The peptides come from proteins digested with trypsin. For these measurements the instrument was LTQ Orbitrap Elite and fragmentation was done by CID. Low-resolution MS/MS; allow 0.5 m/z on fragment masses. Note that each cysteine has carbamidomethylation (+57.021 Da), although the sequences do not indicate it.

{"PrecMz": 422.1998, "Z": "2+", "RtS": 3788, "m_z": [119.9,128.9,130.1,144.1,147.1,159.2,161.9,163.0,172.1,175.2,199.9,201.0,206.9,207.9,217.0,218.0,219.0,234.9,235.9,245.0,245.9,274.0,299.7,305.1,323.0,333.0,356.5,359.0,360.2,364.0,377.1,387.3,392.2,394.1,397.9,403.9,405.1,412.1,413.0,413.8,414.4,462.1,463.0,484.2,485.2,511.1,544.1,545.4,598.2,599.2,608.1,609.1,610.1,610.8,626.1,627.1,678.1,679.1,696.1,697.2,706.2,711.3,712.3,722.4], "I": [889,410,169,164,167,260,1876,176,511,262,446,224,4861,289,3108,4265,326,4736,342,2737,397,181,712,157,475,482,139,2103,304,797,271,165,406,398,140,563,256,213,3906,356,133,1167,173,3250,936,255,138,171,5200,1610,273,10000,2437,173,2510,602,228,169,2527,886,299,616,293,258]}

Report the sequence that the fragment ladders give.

The precursor ion (m/z 422.1998, charge 2+) has a neutral mass of 842.385 Da.

Here is the y series, read from the C-terminus and starting from water plus a proton (19.018):
y2 218.0: +199.0 = perhaps A + K/Q (order unknown)
y3 333.0: +115.0 = D
y4 462.1: +129.1 = E
y5 609.1: +147.0 = F
y6 696.1: +87.0 = S
MH+ minus the last y ion: 147.3 = F

Starting from a proton (1.007), the b series reads from the N-terminus:
b2 234.9: +233.9 = perhaps A + Y, or F + S, or H + P, or M(+15.99) + S (order unknown)
b4 511.1: +276.2 = perhaps E + F, or E + M(+15.99), or L/I + Y (order unknown)
b5 626.1: +115.0 = D
b6 697.2: +71.1 = A
Interval from the last b ion to the full peptide (MH+ less H2O): 128.2 = K/Q

Peptide match FSFEDAK; calc. mass 842.381 Da. The masses do not tell K from Q, so that choice is not read from the ladders.

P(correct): 99%
Identified fragments: 609.1 [y5], 206.9 [a2], 234.9 [b2], 218.0 [y2], 413.0 [prec-H2O^2], 217.0 [b2-H2O], 696.1 [y6], 626.1 [b5], 610.1 [y5 M+1], 462.1 [y4], 697.2 [b6], 364.0 [b3-H2O], 627.1 [b5 M+1], 333.0 [y3], 199.9 [y2-H2O], 128.9 [y1-H2O], 608.1 [b5-H2O], 511.1 [b4], 678.1 [y6-H2O], 463.0 [y4 M+1]